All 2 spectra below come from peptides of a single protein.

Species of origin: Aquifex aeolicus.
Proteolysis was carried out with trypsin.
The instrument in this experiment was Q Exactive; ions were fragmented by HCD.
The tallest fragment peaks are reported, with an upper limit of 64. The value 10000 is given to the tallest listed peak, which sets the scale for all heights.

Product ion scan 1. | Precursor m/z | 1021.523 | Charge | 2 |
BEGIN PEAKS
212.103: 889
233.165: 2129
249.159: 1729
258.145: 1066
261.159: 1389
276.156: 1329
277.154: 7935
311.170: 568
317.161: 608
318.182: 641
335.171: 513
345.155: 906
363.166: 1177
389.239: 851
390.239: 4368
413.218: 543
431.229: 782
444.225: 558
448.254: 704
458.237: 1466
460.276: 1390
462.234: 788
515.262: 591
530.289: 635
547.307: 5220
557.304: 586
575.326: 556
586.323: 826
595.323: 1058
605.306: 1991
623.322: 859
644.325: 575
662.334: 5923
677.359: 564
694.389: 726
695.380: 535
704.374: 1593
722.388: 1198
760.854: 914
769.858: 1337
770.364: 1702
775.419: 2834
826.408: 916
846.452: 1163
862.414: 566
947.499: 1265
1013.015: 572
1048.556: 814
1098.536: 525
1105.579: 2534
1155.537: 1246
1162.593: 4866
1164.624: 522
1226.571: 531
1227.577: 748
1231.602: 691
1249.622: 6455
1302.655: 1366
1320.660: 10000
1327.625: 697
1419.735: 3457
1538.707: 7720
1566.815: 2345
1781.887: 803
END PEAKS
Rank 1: FLGGTFVASGGTTALDSAIEK
Certainty: almost certain, 99%
Runners-up: none
Peak assignments:
- a2+, 233.165
- y2-H2O+, 258.145
- b2+, 261.159
- y2+, 276.156
- b3+, 318.182
- internal GGTF, 363.166
- y3+, 389.239
- b5-H2O+, 458.237
- y4+, 460.276
- y5-NH3+, 530.289
- y5+, 547.307
- a6+, 595.323
- b6-H2O+, 605.306
- b6+, 623.322
- y6-H2O+, 644.325
- y6+, 662.334
- a7+, 694.389
- b7-H2O+, 704.374
- b7+, 722.388
- y7+, 775.419
- y8+, 846.452
- y9+, 947.499
- prec-NH3++, 1013.015
- y10+, 1048.556
- y11+, 1105.579
- y12+, 1162.593
- y13-H2O+, 1231.602
- y13+, 1249.622
- y14-H2O+, 1302.655
- y14+, 1320.660
- y15+, 1419.735
- y16+, 1566.815
- y19+, 1781.887

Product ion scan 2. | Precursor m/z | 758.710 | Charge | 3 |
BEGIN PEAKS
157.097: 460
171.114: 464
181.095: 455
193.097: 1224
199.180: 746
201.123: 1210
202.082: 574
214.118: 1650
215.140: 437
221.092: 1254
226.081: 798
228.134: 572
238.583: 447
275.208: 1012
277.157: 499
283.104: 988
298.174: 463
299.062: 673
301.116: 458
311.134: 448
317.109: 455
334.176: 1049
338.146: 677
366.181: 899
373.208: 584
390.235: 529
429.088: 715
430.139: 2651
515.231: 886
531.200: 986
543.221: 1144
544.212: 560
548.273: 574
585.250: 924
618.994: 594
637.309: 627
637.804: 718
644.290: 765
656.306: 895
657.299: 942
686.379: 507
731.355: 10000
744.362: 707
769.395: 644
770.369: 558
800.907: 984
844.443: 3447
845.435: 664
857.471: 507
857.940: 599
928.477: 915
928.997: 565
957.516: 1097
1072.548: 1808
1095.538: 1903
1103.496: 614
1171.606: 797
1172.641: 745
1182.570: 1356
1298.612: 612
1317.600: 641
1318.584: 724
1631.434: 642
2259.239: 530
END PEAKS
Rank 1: ENGM(ox)IIINSDVDIIPDEDKK
Certainty: almost certain, 99%
Runners-up: none
Peak assignments:
- internal NS, 202.082
- b2-H2O+, 226.081
- internal IN, 228.134
- y2+, 275.208
- b3-H2O+, 283.104
- b3+, 301.116
- internal NSD, 317.109
- y6++, 366.181
- y3-NH3+, 373.208
- y3+, 390.235
- b4-H2O+, 430.139
- b5-H2O+, 543.221
- b5-NH3+, 544.212
- internal PDEDK, 585.250
- b6-H2O+, 656.306
- b6-NH3+, 657.299
- y6+, 731.355
- y13++, 744.362
- b7-H2O+, 769.395
- b7-NH3+, 770.369
- y14++, 800.907
- y7+, 844.443
- y8+, 957.516
- y9+, 1072.548
- b10+, 1103.496
- y10+, 1171.606
- b12+, 1317.600

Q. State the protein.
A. Ferredoxin oxidoreductase gamma subunit (forG2, O67231).

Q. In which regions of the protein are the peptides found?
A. ENGMIIINSDVDIIPDEDKK (96-115), FLGGTFVASGGTTALDSAIEK (171-191).

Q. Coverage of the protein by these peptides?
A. 18% (41 of 230 residues).